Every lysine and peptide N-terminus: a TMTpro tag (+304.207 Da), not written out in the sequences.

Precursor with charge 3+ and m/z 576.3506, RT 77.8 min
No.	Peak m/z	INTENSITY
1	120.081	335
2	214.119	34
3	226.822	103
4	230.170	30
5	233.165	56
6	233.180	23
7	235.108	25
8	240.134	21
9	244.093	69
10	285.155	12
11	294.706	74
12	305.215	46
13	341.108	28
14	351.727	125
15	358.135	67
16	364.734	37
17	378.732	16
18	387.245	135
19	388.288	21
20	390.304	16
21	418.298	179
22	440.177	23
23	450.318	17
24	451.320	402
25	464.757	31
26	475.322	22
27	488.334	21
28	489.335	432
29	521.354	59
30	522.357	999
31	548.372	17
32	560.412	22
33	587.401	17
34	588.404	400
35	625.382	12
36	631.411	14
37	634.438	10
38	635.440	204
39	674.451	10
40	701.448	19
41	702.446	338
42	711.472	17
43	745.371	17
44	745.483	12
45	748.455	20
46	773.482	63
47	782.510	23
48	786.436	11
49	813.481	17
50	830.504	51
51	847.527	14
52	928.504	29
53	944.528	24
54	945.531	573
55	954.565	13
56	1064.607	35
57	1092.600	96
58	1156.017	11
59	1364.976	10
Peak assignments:
y1 451.32
y2 522.36
y3 635.44
y4 782.51
y6 954.57
b1 418.30
b2 489.34
b3 588.40
b4 702.45
b5 773.48
b6 830.50
b7 945.53
b8 1092.60
b6-NH3 813.48
b7-NH3 928.50
a1 390.30
a3 560.41
a4 674.45
a8 1064.61
int. VN 214.12
int. AGD 244.09
int. AVN 285.16
int. NAGD 358.14
imm F 120.08
tag ion 305.22
Sequence: LAVNAGDFIAK [99%]
Modified residues: only the fixed ones
Chemical formula: C67[13C]14H133N15[15N]4O21
Precursor mass error: +1.5 ppm
Bonds covered: 10 of 10
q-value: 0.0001
Order not fixed by the main ion series: none

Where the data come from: Digestion enzyme: trypsin. The measurements were made on Orbitrap Fusion Lumos.